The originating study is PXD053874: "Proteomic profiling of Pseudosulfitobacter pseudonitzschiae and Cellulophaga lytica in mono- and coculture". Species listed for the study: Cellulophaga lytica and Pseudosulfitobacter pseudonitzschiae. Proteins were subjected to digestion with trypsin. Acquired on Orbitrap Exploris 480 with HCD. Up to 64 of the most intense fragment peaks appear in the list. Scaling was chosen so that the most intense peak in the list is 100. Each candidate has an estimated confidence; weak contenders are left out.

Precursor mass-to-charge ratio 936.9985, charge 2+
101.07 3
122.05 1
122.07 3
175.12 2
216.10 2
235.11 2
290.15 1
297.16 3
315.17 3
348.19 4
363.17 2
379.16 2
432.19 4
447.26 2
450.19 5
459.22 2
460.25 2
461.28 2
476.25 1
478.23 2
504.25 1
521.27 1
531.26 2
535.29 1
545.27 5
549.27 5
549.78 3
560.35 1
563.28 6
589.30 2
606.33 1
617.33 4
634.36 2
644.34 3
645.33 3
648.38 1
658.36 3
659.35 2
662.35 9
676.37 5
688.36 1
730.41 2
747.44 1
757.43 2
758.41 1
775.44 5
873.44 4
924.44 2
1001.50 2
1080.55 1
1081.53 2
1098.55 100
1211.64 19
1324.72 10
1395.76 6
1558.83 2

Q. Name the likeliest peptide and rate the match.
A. VSQYALLPQGQVEAVDR 0.99

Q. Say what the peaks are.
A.
  1098.55 y10
  1211.64 y11
  1324.72 y12
  662.35 b6
  1395.76 y13
  549.27 b5
  775.44 b7
  348.19 YAL internal
  873.44 y8
  644.34 b6-H2O
  297.16 b3-H2O
  101.07 imm. Q
  315.17 b3
  549.78 y10(2+)
  645.33 b6-NH3
  379.16 SQY internal
  460.25 y4
  175.12 y1
  1558.83 y14
  1081.53 y10-NH3
  634.36 a6
  757.43 b7-H2O
  216.10 SQ internal
  478.23 b4
  235.11 YA internal
  461.28 YALL internal
  1001.50 y9
  589.30 y5
  531.26 b5-H2O
  363.17 QYA internal
  758.41 b7-NH3
  290.15 y2
  476.25 QYAL internal
  1080.55 y10-H2O
  688.36 y6
  521.27 a5
  747.44 a7
  606.33 y11(2+)

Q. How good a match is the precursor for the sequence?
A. The theoretical m/z is 936.9943, which gives an error of +4.4 ppm.

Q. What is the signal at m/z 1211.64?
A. The ion y11 gives the peak at m/z 1211.64; it corresponds to the last 11 residues (LPQGQVEAVDR), charge 1+.